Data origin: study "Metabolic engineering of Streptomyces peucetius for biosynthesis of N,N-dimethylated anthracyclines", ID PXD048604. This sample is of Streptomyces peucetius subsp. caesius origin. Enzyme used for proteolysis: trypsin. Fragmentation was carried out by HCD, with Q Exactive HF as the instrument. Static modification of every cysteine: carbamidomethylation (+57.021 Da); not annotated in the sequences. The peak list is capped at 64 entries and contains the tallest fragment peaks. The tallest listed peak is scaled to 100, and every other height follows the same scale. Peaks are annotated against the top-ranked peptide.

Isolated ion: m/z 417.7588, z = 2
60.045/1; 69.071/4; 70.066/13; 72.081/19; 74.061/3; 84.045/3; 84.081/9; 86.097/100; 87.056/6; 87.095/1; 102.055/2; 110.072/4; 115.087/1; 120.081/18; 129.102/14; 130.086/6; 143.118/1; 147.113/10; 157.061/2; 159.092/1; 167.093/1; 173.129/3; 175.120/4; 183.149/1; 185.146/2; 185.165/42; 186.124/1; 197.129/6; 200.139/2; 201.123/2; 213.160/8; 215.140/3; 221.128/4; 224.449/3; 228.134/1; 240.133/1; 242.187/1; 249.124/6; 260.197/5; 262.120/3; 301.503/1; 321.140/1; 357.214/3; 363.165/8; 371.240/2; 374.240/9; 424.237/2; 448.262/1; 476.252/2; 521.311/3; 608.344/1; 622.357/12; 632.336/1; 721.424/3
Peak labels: 72.08 -> immonium V, 74.06 -> immonium T, 84.08 -> immonium K-NH3, 86.10 -> immonium L/I, 87.06 -> immonium N, 120.08 -> immonium F, 129.10 -> y1-H2O, 130.09 -> y1-NH3, 147.11 -> y1, 173.13 -> VT-CO internal, 185.17 -> a2, 200.14 -> NL-CO internal, 201.12 -> VT internal, 213.16 -> b2, 221.13 -> TF-CO internal, 228.13 -> NL internal, 242.19 -> y2-H2O, 249.12 -> TF internal, 260.20 -> y2, 262.12 -> FN internal, 357.21 -> y3-NH3, 363.17 -> TFN internal, 374.24 -> y3, 476.25 -> TFNL internal, 521.31 -> y4, 622.36 -> y5, 721.42 -> y6
Top hit: IVTFNLK
Match confidence: 99%
Formula: C40H67N9O10
Theoretical neutral mass: 833.5011 Da
Precursor error: +2.3 ppm
Residues the ladder does not order: none